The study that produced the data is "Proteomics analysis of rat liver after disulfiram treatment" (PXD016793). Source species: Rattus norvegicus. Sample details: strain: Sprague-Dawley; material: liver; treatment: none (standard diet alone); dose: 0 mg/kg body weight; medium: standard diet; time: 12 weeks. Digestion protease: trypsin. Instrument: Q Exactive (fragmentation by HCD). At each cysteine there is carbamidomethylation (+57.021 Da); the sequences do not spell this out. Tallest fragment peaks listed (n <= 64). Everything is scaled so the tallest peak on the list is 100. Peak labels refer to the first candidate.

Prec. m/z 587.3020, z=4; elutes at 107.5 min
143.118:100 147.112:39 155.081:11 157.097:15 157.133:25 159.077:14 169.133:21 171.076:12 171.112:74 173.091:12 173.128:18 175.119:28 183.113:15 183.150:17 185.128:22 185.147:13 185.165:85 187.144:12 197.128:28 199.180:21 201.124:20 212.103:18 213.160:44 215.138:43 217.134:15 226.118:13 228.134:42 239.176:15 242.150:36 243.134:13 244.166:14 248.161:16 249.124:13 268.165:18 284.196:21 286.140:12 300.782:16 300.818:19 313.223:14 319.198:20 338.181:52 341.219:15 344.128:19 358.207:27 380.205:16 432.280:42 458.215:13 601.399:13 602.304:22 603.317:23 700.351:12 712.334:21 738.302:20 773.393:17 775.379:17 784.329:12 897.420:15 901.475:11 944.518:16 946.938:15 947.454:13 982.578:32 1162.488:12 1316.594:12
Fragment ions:
mz,ion
147.11,y1 +K
248.16,y2 +T
319.20,y3 +A
432.28,y4 +L
1316.59,y10
897.42,y14++
946.94,y15++ +V
171.11,b2 +VA
228.13,b3 +G
341.22,b4 +L
700.35,b18+++
143.12,a2
313.22,a4
242.15,int(AGL)
284.20,int(GLL)
What it could be:
1. VAGLLVLNYSHDYNHW[Dioxidation]LATK (leaning)
Observed mass: 2345.179 Da